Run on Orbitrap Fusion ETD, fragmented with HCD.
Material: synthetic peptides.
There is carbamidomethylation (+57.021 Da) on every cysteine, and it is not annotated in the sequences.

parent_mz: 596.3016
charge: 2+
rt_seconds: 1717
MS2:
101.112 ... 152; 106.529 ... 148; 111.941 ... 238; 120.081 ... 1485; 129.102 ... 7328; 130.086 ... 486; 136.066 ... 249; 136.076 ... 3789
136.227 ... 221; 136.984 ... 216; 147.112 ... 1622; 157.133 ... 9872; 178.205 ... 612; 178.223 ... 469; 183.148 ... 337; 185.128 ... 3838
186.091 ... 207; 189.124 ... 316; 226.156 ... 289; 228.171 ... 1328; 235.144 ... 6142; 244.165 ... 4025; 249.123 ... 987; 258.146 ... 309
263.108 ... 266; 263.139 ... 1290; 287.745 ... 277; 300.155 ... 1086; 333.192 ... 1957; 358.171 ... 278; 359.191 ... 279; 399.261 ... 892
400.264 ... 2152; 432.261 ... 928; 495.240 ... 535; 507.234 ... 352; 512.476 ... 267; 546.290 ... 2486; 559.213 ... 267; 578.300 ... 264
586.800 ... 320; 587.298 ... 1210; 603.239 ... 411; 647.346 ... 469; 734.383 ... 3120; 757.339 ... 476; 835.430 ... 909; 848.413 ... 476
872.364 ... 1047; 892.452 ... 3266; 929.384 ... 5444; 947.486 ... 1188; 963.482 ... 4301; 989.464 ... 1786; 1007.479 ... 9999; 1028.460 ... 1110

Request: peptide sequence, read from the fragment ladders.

With a charge of 2+, the precursor at m/z 596.3016 amounts to 1190.589 Da as a neutral molecule.

y ladder, read from the C-terminal end, beginning with water plus a proton (19.018):
y1 147.112: +128.094 = K
y2 333.192: +186.080 = W
y3 432.261: +99.069 = V
y5 647.346: +215.085 = perhaps N + T, or Q + S (order unknown)
y6 734.383: +87.037 = S
y7 835.430: +101.047 = T
y8 892.452: +57.022 = G
y9 1007.479: +115.027 = D
The whole peptide (MH+) lies 184.12 above the last y ion, matching perhaps A + L/I (order unknown)

b series, read from the N-terminus, beginning at a proton (1.007):
b2 185.128: +184.121 = perhaps A + L/I (order unknown)
b3 300.155: +115.027 = D

These steps get as far as [gap 184.121]DGTS[gap 215.085]VWK, leaving the gaps open.

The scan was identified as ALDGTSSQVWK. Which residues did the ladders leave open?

184.121: AL, 184.121 by calculation
215.085: SQ, 215.091 by calculation
Peptide mass: 1190.593 Da (calculated).

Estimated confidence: very high
Annotation: 129.102 -> y1-H2O; 130.086 -> y1-NH3; 147.112 -> y1; 157.133 -> a2; 185.128 -> b2; 300.155 -> b3; 333.192 -> y2; 432.261 -> y3; 495.240 -> y9-H2O^2; 587.298 -> p-H2O^2; 647.346 -> y5; 734.383 -> y6; 835.430 -> y7; 892.452 -> y8; 989.464 -> y9-H2O; 1007.479 -> y9; 1028.460 -> b10-NH3